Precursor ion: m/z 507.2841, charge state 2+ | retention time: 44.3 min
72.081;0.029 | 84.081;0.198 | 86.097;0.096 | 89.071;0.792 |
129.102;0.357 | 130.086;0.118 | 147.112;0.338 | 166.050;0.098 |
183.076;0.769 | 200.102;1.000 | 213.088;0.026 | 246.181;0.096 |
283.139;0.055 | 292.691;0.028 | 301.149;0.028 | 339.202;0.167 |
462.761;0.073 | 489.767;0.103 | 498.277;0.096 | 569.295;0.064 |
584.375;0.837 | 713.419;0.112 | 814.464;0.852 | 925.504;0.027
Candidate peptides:
1) AQTEPAAVVK, probability 0.99
Molecular formula: C44H76N12O15; Theoretical neutral mass: 1012.5553 Da; Share of listed intensity explained: 81%; Backbone bonds with an ion: 5 of 9; Organism: Pseudomonas putida; Residues whose order the peaks leave open: A1-Q2, P5-V8
Ion assignments:
147.112 → y_1
246.181 → y_2
584.375 → y_6
292.691 → y_6++
713.419 → y_7
814.464 → y_8
200.102 → b_2
301.149 → b_3
129.102 → y_1-H2O
130.086 → y_1-NH3
925.504 → y_9-NH3
462.761 → y_9-H2O++
183.076 → b_2-NH3
283.139 → b_3-H2O
498.277 → prec-H2O++
339.202 → internal PAAV
72.081 → imm. V
84.081 → imm. K-NH3

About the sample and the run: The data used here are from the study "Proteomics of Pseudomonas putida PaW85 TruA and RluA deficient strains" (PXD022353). Origin (species): Pseudomonas putida KT2440. Conditions of this sample: strain: PaW85 (KT2440 isogenic); material: whole cells; genotype: rluA deletion; medium: M9 glucose + casamino acids; time: mid-log phase. Peptides were produced with trypsin as the protease. Acquired on LTQ Orbitrap XL.